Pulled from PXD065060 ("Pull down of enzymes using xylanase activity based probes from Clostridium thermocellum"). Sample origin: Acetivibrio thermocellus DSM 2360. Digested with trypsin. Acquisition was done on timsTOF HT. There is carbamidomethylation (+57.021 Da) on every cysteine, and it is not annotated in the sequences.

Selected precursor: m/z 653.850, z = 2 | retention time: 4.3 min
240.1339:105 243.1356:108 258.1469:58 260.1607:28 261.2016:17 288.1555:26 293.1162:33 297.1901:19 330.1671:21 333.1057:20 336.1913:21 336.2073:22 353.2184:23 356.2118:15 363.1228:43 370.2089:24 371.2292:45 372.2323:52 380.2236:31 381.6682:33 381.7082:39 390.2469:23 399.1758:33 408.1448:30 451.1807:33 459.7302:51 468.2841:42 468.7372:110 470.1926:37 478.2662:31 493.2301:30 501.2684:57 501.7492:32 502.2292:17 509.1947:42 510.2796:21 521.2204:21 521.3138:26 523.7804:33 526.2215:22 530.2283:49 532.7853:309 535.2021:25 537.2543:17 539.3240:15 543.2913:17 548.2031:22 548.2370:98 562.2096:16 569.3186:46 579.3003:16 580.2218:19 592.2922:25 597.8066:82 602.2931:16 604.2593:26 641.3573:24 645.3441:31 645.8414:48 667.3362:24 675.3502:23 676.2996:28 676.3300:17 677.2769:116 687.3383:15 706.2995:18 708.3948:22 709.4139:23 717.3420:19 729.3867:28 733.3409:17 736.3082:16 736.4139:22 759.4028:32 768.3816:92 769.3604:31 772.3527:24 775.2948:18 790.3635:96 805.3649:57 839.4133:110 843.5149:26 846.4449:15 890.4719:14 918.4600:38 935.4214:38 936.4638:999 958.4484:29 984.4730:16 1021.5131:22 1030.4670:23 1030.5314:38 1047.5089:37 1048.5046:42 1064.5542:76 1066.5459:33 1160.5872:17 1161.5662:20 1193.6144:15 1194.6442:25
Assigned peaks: y5 = 667.3362, y6 +T = 768.3816, y7 +A = 839.4133, y8 +P = 936.4638, y8 2+ = 468.7372, y9 +K = 1064.5542, y9 2+ = 532.7853, y10 +E = 1193.6144, b2 +LE = 243.1356, b3 +K = 371.2292, b4 +P = 468.2841, b5 +A = 539.3240, b8 +TYD = 918.4600, b8 2+ = 459.7302, b9 +E = 1047.5089, b10 +I = 1160.5872, y9-H2O 2+ = 523.7804, b3-H2O = 353.2184, b5-H2O = 521.3138, b9-NH3 = 1030.4670, prec-NH3 2+ = 645.3441, int. EK-H2O = 240.1339, int. EK = 258.1469, int. YDE = 408.1448, int. ATYD = 451.1807, int. PATYD = 548.2370, int. PATYDE = 677.2769, prec-NH3 2+ 13C = 645.8414, b9 13C = 1048.5046
Peptide call: LEKPATYDEIK (very high)
Bond coverage: 9 of 10
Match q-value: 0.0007
From protein: Glyceraldehyde-3-phosphate dehydrogenase (Cthe_0137, A3DBP9)
Protein's organism: Acetivibrio thermocellus
Residues the ladder does not order: Y7-D8